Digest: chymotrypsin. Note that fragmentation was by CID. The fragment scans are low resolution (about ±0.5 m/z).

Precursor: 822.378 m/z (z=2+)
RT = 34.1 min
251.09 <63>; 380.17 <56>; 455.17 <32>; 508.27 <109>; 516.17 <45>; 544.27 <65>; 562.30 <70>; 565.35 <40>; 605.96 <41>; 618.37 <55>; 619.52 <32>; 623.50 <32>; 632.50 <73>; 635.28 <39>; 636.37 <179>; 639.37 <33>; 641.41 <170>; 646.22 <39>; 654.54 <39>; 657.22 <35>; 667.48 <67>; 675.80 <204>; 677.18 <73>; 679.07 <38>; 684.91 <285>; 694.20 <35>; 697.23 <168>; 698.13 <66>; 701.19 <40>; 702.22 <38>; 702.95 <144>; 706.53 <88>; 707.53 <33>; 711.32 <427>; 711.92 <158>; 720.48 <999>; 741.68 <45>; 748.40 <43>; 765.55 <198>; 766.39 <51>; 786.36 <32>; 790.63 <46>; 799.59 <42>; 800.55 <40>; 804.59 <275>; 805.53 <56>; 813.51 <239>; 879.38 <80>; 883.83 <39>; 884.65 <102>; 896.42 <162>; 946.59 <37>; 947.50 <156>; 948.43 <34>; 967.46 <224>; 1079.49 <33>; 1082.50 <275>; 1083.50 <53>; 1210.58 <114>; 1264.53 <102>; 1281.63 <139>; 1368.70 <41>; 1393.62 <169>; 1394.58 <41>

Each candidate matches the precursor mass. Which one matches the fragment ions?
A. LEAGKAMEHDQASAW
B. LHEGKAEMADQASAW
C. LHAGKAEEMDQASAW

Selected: B, LHEGKAEMADQASAW. b and y ions with a match: 13 for A, 24 for B and 16 for C.

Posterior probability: 99%
Fragment matches: b(2) at 251.09 | b(3) at 380.17 | y(5)-H2O at 544.27 | y(5) at 562.30 | b(5) at 565.35 | b(6)-H2O at 618.37 | b(6) at 636.37 | b(12)²⁺ at 641.41 | y(6) at 677.18 | b(13)²⁺ at 684.91 | y(13)²⁺ at 697.23 | b(14)-H2O²⁺ at 711.32 | b(14)²⁺ at 720.48 | b(7) at 765.55 | b(7) iso1 at 766.39 | p-H2O²⁺ at 813.51 | y(8) at 879.38 | b(8) at 896.42 | b(9) at 967.46 | y(10) at 1079.49 | b(10) at 1082.50 | b(10) iso1 at 1083.50 | b(11) at 1210.58 | y(12) at 1264.53 | b(12) at 1281.63 | b(13) at 1368.70 | y(13) at 1393.62 | y(13) iso1 at 1394.58